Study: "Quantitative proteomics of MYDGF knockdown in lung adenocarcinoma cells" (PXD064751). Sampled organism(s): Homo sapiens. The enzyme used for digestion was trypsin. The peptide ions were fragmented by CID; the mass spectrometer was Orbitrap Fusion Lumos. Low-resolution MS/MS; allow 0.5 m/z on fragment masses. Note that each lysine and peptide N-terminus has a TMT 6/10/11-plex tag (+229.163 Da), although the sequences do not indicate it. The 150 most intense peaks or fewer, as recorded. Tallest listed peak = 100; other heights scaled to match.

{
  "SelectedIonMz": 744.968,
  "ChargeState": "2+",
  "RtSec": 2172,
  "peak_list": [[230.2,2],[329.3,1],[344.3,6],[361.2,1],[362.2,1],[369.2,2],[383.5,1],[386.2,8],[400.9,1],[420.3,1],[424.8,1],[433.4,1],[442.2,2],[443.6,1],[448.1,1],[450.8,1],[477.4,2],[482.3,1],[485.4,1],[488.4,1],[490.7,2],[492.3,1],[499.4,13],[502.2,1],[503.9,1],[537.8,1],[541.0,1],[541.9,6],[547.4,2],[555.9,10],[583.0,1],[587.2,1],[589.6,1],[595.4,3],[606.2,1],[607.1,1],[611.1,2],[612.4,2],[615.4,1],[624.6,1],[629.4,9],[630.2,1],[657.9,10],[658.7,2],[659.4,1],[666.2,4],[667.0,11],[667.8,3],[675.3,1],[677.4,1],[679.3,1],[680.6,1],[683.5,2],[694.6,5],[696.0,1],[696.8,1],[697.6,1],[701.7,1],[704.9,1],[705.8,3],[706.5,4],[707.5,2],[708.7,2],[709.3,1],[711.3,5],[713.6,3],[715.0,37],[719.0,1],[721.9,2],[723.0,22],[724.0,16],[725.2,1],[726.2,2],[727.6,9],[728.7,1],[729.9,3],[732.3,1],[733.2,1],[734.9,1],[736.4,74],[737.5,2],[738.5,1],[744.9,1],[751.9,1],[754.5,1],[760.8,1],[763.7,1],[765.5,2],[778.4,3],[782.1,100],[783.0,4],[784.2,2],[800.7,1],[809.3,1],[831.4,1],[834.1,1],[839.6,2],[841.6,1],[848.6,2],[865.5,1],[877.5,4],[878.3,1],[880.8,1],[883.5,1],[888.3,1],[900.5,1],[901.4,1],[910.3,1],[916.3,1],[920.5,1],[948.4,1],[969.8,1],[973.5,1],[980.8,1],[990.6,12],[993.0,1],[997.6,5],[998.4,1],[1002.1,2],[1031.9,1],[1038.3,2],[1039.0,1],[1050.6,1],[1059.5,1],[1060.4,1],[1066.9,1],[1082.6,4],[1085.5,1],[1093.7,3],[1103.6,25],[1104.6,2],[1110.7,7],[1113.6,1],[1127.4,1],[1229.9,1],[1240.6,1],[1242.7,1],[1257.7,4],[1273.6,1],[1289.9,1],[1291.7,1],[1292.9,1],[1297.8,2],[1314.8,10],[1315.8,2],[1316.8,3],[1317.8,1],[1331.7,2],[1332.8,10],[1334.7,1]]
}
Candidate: RILVATNLFGR
Probability: 99%
Mods: only the fixed ones | Formula: C65[13C]4H118N19[15N]O16 | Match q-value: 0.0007 | Observed mass: 1487.921 Da | Residues the ladder does not order: A5-N7
Annotated peaks:
386.2: b1
499.4: b2
555.9: b8²⁺
595.4: b3-NH3
629.4: b9²⁺
657.9: b10²⁺
694.6: b4-NH3
736.4: precursor-H2O²⁺
765.5: b5-NH3
778.4: y7
877.5: y8
878.3: y8 13C
990.6: y9
997.6: b7
1082.6: a8
1093.7: b8-NH3
1103.6: y10
1104.6: y10 13C
1110.7: b8
1257.7: b9
1314.8: b10
1315.8: b10 13C